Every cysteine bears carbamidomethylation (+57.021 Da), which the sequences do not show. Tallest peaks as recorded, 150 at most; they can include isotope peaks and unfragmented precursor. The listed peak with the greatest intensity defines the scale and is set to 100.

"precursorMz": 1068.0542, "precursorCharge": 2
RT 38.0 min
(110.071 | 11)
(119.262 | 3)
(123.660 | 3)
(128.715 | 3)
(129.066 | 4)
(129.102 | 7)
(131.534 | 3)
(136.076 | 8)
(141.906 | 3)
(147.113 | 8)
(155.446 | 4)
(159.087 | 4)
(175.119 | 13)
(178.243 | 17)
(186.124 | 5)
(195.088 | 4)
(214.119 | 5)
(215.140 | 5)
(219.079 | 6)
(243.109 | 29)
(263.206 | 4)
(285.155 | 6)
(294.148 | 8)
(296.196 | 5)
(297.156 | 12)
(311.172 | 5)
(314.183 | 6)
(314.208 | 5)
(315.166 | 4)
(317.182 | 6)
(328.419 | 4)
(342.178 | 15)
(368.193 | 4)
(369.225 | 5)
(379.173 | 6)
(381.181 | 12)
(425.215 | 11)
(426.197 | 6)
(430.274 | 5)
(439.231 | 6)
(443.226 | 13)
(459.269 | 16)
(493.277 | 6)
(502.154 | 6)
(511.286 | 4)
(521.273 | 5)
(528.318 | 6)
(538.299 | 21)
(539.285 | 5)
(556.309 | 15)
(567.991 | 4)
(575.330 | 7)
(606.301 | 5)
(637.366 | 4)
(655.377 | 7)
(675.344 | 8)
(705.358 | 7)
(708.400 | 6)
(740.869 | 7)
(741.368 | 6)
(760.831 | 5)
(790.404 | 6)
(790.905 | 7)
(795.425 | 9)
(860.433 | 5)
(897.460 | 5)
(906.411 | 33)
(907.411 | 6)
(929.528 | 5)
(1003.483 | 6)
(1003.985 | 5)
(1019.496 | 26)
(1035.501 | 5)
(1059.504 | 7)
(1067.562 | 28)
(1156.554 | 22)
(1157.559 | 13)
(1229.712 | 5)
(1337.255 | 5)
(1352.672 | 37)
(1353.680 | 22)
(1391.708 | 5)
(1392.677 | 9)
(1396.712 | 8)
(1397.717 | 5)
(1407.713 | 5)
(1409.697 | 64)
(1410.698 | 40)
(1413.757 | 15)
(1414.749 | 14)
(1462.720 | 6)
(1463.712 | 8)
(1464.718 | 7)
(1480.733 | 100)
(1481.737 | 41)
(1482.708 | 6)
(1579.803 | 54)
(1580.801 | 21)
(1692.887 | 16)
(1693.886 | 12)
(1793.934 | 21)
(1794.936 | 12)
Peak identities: 175.119 y1 +R, 459.269 y4 +GIN, 675.344 y6 +SE, 906.411 y8 +AC, 1019.496 y9 +I, 1156.554 y10 +H, 1352.672 y12 +PV, 1409.697 y13 +G, 705.358 y13 2+, 1480.733 y14 +A, 740.869 y14 2+, 1579.803 y15 +V, 790.404 y15 2+, 1692.887 y16 +L, 1793.934 y17 +T, 129.066 b2 +GA, 243.109 b3 +N, 342.178 b4 +V, 443.226 b5 +T, 556.309 b6 +L, 655.377 b7 +V, 1229.712 b13, 1392.677 y13-NH3, 1462.720 y14-H2O, 1463.712 y14-NH3, 425.215 b5-H2O, 426.197 b5-NH3, 538.299 b6-H2O, 539.285 b6-NH3, 637.366 b7-H2O, 708.400 b8-H2O, 314.183 a4, 528.318 a6, 186.124 internal-NV-CO, 214.119 internal-NV, 215.140 internal-TL, 285.155 internal-ANV, 296.196 internal-VTL-H2O, 297.156 internal-NVT-H2O, 314.208 internal-VTL, 315.166 internal-NVT, 110.071 immonium H, 741.368 y14 2+ M+1, 790.905 y15 2+ M+1, 907.411 y8 M+1, 1157.559 y10 M+1, 1353.680 y12 M+1, 1410.698 y13 M+1, 1464.718 y14-NH3 M+1, 1481.737 y14 M+1, 1580.801 y15 M+1, 1693.886 y16 M+1, 1794.936 y17 M+1
Rank 1: GANVTLVAGPVHIACSEGINR - 99%
Modified residues: only the fixed ones
Calculated mass: 2134.0953 Da
Precursor error: -0.7 ppm
Share of listed intensity explained: 73%
Bond coverage: 14 of 20
Protein match: Coenzyme A biosynthesis bifunctional protein CoaBC (coaBC, A0A2D3LNC5)
Organism: Prevotella intermedia
Precursor neutral mass: 2134.094 Da
Residues the ladder does not order: G1-A2, P10-V11, A14-C15, S16-E17, G18-N20

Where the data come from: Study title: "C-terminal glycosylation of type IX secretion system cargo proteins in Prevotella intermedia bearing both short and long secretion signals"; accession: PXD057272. The sample was sourced from Prevotella intermedia ATCC 25611 = DSM 20706. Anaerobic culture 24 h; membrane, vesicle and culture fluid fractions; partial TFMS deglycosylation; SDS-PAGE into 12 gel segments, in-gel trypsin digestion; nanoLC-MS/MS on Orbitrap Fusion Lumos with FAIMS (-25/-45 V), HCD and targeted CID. Conditions of this sample: strain: ATCC 25611; medium: brain-heart infusion and tryptic soy broth with hemin, vitamin K and cysteine; time: 24 h growth. Digestion of the proteins employed trypsin. Instrument for these spectra: Orbitrap Fusion Lumos.